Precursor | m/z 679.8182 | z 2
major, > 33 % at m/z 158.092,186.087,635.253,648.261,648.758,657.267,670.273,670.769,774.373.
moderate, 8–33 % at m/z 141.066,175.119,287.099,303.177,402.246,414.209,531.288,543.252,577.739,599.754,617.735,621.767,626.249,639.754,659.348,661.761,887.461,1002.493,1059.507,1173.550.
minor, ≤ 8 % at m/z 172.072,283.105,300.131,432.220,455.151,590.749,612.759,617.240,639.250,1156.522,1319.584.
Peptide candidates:
1. NANGDIDQENLR, high, 99%
Modified residues: none
Chemical formula: C53H87N19O23
Calculated monoisotopic mass: 1357.6222 Da
Share of listed intensity explained: 37%
Taxon: Psylliodes chrysocephalus
Peak annotations: y1 (175.12); y3 (402.25); y4 (531.29); y5 (659.35); y6 (774.37); y7 (887.46); y8 (1002.49); y9 (1059.51); y10 (1173.55); b2 (186.09); b3 (300.13); y10-NH3 (1156.52); b3-NH3 (283.11); b5-NH3 (455.15); a2 (158.09); int NGD (287.10)

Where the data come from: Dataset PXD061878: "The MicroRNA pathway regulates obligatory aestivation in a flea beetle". Sampled organism(s): Psylliodes chrysocephalus. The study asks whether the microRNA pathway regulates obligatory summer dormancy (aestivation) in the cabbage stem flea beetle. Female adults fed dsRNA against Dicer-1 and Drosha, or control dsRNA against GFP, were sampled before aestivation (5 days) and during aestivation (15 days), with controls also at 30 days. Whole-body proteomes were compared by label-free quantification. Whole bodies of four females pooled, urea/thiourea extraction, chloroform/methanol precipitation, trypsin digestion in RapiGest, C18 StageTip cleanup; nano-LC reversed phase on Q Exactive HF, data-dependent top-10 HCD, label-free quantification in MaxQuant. The digestion used trypsin. Precursor fragmentation: HCD.